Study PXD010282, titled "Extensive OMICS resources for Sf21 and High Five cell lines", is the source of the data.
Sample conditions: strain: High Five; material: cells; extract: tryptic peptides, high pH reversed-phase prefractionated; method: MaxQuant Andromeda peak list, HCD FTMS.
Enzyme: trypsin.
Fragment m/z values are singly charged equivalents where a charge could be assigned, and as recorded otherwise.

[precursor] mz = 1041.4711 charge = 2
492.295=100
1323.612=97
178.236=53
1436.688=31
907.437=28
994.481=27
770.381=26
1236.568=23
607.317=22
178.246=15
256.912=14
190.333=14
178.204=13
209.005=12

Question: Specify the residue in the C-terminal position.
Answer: R, arginine.

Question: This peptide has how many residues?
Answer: Peptide length = 17 residues.

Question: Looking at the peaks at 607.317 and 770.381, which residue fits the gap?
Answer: Observed 163.064, residue mass 163.063, matched to tyrosine (Y).

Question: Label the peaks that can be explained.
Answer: 492.30: y(4); 607.32: y(5); 770.38: y(6); 907.44: y(7); 994.48: y(8); 1236.57: y(10); 1323.61: y(11); 1436.69: y(12)

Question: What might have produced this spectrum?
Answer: LC(+57.02)DEQLSNQSHYDFGLR [0.99]

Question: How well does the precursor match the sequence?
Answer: m/z calculated: 1041.4709. Resulting error: +0.2 ppm.